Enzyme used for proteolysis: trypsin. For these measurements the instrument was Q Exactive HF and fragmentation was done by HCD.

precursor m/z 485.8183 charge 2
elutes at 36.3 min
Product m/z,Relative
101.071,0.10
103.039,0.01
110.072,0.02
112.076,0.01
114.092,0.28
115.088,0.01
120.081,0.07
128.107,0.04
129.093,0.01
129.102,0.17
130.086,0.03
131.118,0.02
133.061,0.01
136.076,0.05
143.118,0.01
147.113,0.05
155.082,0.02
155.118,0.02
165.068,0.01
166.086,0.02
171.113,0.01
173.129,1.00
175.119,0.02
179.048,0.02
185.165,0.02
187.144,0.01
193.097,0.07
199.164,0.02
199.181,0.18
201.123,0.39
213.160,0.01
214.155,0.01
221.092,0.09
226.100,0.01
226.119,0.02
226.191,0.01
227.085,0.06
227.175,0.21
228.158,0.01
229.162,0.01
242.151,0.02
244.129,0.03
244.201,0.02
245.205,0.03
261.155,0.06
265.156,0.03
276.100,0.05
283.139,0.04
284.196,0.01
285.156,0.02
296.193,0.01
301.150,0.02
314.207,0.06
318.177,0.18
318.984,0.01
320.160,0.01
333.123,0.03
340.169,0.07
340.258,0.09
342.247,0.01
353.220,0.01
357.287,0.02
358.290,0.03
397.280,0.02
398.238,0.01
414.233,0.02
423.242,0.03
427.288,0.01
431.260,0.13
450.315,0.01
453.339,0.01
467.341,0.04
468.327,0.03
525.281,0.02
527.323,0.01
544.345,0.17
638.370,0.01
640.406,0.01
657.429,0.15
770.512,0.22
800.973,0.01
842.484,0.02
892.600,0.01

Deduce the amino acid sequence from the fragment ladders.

Taking the precursor at m/z 485.8183 with its charge of 2+, we get a neutral mass of 969.622 Da.

y-ion ladder, read starting at the C-terminus, from H2O plus a proton (19.018):
y1 147.113: +128.095 = K
y2 261.155: +114.042 = N
y3 318.177: +57.022 = G
y4 431.260: +113.083 = L/I
y5 544.345: +113.085 = L/I
y6 657.429: +113.084 = L/I
y7 770.512: +113.083 = L/I
Remainder from the last y ion to MH+: 200.12 = possibly L/I + S, or T + V

b ladder (N-terminus first), start = proton (1.007):
b2 201.123: +200.116 = possibly L/I + S, or T + V
b3 314.207: +113.084 = L/I
b4 427.288: +113.081 = L/I

Result: <gap 200.116>LLLLGNK, incomplete where a mass is shown. Each L may be isoleucine.

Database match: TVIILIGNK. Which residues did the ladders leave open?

TV accounts for the 200.116 gap (calc. 200.116).
Calculated mass 969.622 Da; observed 969.622 Da.

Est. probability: 99%
Fragment ions:
y_1-H2O 129.102
y_1-NH3 130.086
internal IG-CO 143.118
y_1 147.113
internal IG 171.113
a_2 173.129
internal VI-CO 185.165
internal II-CO 199.181
b_2 201.123
internal VI 213.160
internal II 227.175
y_2-NH3 244.129
y_2 261.155
internal LIG 284.196
internal IGN 285.156
b_3-H2O 296.193
y_3-NH3 301.150
b_3 314.207
y_3 318.177
internal IIL 340.258
internal ILIG 397.280
internal LIGN 398.238
y_4-NH3 414.233
b_4 427.288
y_4 431.260
internal IILI 453.339
y_5-NH3 527.323
y_5 544.345
y_6-NH3 640.406
y_6 657.429
y_7 770.512